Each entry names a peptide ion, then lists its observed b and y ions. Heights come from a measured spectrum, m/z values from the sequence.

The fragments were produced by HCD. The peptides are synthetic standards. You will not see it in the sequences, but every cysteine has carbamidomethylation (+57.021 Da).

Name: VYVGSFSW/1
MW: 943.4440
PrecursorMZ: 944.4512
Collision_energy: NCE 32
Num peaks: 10
205.0972 26 y1
263.1390 100 b2
292.1292 95 y2
362.2074 12 b3
419.2289 9 b4
439.1976 12 y3
583.2511 5 y5
653.3293 3 b6
682.3195 15 y6
845.3828 3 y7

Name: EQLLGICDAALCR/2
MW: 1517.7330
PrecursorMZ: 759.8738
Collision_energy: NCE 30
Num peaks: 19
175.1190 7 y1
258.1085 38 b2
335.1496 6 y2
371.1925 34 b3
433.1864 2 y7(2+)
448.2337 5 y3
484.2766 4 b4
519.2708 8 y4
541.2980 4 b5
574.7812 2 y10(2+)
590.3079 17 y5
631.3232 4 y11(2+)
654.3821 1 b6
705.3348 12 y6
865.3655 61 y7
978.4495 17 y8
1035.4711 100 y9
1148.5551 35 y10
1261.6392 17 y11

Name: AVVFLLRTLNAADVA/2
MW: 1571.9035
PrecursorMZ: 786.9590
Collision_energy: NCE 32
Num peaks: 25
171.1128 63 b2
189.1234 27 y2
270.1812 56 b3
304.1503 3 y3
375.1874 2 y4
400.2631 2 b7(2+)
417.2496 21 b4
450.7869 3 b8(2+)
507.3289 2 b9(2+)
530.3337 16 b5
564.3504 11 b10(2+)
599.8690 15 b11(2+)
643.4178 4 b6
799.5189 22 b7
900.5665 14 b8
930.5003 12 y9
1013.6506 43 b9
1043.5844 15 y10
1127.6935 27 b10
1156.6685 10 y11
1198.7307 17 b11
1269.7678 23 b12
1303.7368 12 y12
1384.7947 100 b13
1402.8053 5 y13

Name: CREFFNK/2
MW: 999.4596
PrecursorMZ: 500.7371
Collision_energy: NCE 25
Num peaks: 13
147.1128 43 y1
261.1557 33 y2
297.1287 3 b4(2+)
317.1390 4 b2
370.6629 3 b5(2+)
408.2242 7 y3
427.6843 8 b6(2+)
446.1816 13 b3
555.2925 7 y4
593.2501 48 b4
684.3351 3 y5
740.3185 100 b5
854.3614 78 b6

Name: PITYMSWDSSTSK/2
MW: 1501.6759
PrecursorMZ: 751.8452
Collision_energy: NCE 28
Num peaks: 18
147.1128 10 y1
211.1441 48 b2
234.1448 5 y2
312.1918 34 b3
335.1925 2 y3
422.2245 6 y4
475.2551 14 b4
509.2566 22 y5
606.2956 6 b5
624.2835 12 y6
693.3276 4 b6
810.3629 18 y7
897.3948 55 y8
994.4339 2 b8
1028.4353 41 y9
1191.4987 33 y10
1292.5464 100 y11
1405.6304 9 y12

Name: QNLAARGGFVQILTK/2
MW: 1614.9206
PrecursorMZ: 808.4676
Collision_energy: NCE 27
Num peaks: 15
147.1128 37 y1
243.1088 9 b2
248.1605 82 y2
356.1928 9 b3
361.2445 53 y3
474.3286 20 y4
571.8069 100 b11(2+)
628.3489 49 b12(2+)
684.8909 10 b13(2+)
735.4148 36 b14(2+)
1014.5479 31 b10
1142.6066 54 b11
1255.6906 44 b12
1368.7747 54 b13
1469.8223 7 b14

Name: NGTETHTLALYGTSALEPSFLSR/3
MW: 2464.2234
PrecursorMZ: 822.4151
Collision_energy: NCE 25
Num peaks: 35
175.1190 2 y1
262.1510 4 y2
273.1194 1 b3
353.6978 11 y6(2+)
375.2350 3 y3
463.2223 2 b9(2+)
519.7643 6 b10(2+)
522.3035 2 y4
601.2960 10 b11(2+)
609.3355 3 y5
629.8068 9 b12(2+)
680.3306 10 b13(2+)
706.3882 100 y6
714.3619 2 y13(2+)
723.8466 2 b14(2+)
759.3652 4 b15(2+)
815.9072 3 b16(2+)
835.4308 49 y7
854.4003 7 b8
880.4285 3 b17(2+)
925.4374 19 b9
948.5149 49 y8
1019.5520 23 y9
1038.5215 38 b10
1106.5841 13 y10
1201.5848 12 b11
1207.6317 4 y11
1258.6062 5 b12
1264.6532 8 y12
1359.6539 3 b13
1427.7166 1 y13
1446.6859 2 b14
1517.7230 2 b15
1630.8071 1 b16
1759.8497 2 b17

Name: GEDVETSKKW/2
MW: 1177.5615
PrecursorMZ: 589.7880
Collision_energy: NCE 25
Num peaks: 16
187.0713 36 b2
205.0972 45 y1
302.0983 82 b3
333.1921 27 y2
401.1667 27 b4
439.2425 36 y7(2+)
487.7431 18 b9(2+)
496.7560 100 y8(2+)
530.2093 9 b5
548.3191 18 y4
561.2773 9 y9(2+)
649.3668 45 y5
778.4094 55 y6
877.4778 18 y7
974.4789 36 b9
992.5048 27 y8

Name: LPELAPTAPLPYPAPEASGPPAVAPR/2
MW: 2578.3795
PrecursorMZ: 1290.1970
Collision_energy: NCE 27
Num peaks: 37
211.1441 4 b2
272.1717 17 y2
340.1867 24 b3
343.2088 18 y3
442.2773 3 y4
453.2708 15 b4
524.3079 75 b5
610.3671 2 y6
621.3607 4 b6
658.8515 3 y14(2+)
707.4199 10 y7
722.4083 13 b7
764.4413 8 y8
788.9095 12 y16(2+)
793.4454 75 b8
851.4734 5 y9
890.4982 5 b9
893.9780 23 y18(2+)
922.5105 6 y10
929.4965 9 y19(2+)
1003.5823 39 b10
1028.5468 100 y21(2+)
1064.0653 18 y22(2+)
1120.6073 3 y23(2+)
1148.6058 18 y12
1219.6429 2 y13
1233.6550 5 y25(2+)
1263.6984 14 b12
1316.6957 38 y14
1431.7882 4 b14
1479.7590 2 y15
1576.8118 44 y16
1689.8959 2 y17
1786.9486 52 y18
1857.9857 4 y19
1872.9742 1 b19
1959.0334 2 y20

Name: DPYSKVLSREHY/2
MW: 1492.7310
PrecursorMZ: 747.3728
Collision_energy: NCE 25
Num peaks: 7
559.8013 4 y9(2+)
641.3329 8 y10(2+)
656.8359 21 b11(2+)
689.8593 100 y11(2+)
691.3158 4 y5
804.3999 8 y6
903.4683 8 y7

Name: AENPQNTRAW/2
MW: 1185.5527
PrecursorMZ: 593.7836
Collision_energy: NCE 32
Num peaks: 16
201.0870 37 b2
205.0972 7 y1
276.1343 5 y2
315.1299 12 b3
388.1959 1 y6(2+)
412.1827 1 b4
432.2354 6 y3
436.7223 77 y7(2+)
493.7438 9 y8(2+)
533.2831 13 y4
647.3260 39 y5
775.3846 21 y6
872.4373 100 y7
911.4330 2 b8
982.4701 1 b9
986.4802 19 y8

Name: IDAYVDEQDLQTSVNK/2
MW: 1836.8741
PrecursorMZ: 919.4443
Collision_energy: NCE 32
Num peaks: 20
147.1128 5 y1
229.1183 65 b2
261.1557 31 y2
300.1554 100 b3
360.2242 12 y3
447.2562 28 y4
463.2187 20 b4
548.3038 37 y5
562.2871 7 b5
676.3624 16 y6
789.4465 18 y7
806.3567 4 b7
904.4734 21 y8
934.4153 1 b8
1032.5320 17 y9
1049.4421 3 b9
1161.5746 16 y10
1276.6016 58 y11
1375.6699 28 y12
1538.7333 3 y13

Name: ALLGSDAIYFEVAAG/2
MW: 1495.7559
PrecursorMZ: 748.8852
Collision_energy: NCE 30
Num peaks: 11
147.0764 74 y2
185.1284 73 b2
218.1135 30 y3
298.2125 31 b3
355.2340 10 b4
557.2930 22 b6
628.3301 54 b7
741.4141 57 b8
904.4775 91 b9
1051.5459 42 b10
1180.5885 100 b11